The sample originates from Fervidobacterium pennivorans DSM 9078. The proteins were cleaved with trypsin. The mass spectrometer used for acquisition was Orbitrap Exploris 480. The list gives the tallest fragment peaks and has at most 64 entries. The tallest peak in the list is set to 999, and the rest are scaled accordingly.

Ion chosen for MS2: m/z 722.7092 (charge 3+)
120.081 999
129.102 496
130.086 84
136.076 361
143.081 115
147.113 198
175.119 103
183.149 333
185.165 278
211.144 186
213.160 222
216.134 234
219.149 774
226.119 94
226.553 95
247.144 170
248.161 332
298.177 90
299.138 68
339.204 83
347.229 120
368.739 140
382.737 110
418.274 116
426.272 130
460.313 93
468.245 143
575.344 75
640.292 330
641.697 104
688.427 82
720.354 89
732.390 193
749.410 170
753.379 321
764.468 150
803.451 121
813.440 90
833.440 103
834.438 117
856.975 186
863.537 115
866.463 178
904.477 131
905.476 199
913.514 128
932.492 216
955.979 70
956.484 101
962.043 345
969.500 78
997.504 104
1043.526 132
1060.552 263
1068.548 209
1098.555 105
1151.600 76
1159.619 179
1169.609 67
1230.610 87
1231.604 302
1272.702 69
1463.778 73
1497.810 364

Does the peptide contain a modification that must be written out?
Modified: yes (deamidation on N18).

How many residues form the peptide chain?
Residue count: 22.

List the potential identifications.
AALGAEGVGKDVTMIIGN[+0.9840]GYTK
Reliability: 0.98

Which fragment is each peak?
y1 +K 147.11 | y2 +T 248.16 | y4 +GY 468.25 | y6 +GN[+0.9840] 640.29 | y7 +I 753.38 | y8 +I 866.46 | y9 +M 997.50 | y10 +T 1098.56 | y19++ 955.98 | b2 +AA 143.08 | b11 969.50 | b13 +VT 1169.61 | y1-H2O 129.10 | y1-NH3 130.09 | b13-H2O 1151.60 | Y immonium 136.08 | y19++ iso1 956.48

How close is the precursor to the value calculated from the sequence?
Theoretical m/z 722.7085; mass error +0.9 ppm.